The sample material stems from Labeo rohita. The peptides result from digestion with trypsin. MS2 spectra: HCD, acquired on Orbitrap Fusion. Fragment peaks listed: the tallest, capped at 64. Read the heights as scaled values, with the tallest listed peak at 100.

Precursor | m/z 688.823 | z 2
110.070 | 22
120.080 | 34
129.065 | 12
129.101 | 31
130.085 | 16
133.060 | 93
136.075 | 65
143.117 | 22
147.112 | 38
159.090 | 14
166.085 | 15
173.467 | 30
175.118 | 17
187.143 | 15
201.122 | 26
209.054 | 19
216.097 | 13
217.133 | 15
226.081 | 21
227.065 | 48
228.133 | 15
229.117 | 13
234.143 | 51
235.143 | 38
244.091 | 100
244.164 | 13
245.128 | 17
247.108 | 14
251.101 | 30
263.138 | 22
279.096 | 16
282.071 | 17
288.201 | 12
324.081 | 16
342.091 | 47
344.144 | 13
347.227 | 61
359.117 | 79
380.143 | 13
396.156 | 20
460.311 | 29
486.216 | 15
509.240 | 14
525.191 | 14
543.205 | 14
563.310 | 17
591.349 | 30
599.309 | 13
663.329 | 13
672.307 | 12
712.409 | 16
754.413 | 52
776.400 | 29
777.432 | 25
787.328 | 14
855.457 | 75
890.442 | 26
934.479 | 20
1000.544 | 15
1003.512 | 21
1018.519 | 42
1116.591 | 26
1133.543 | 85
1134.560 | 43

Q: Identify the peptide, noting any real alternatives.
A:
#1 DQDYTYMILSK	0.99

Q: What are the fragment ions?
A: y1-H2O = 129.101, y1-NH3 = 130.085, Y immonium = 136.075, y1 = 147.112, LS internal = 201.122, a2 = 216.097, b2-H2O = 226.081, b2-NH3 = 227.065, y2 = 234.143, b2 = 244.091, MI internal = 245.128, DY-CO internal = 251.101, DY internal = 279.096, b3-NH3 = 342.091, y3 = 347.227, b3 = 359.117, DYT internal = 380.143, TYM internal = 396.156, y4 = 460.311, TYMI internal = 509.240, DYTY internal = 543.205, y5 = 591.349, y6 = 754.413, y7 = 855.457, y8 = 1018.519, y9 = 1133.543

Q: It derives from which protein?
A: Complement C3 (W8PGK7), residues 483 to 493 (shared; other genes: 3).

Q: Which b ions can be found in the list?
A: b2 and b3.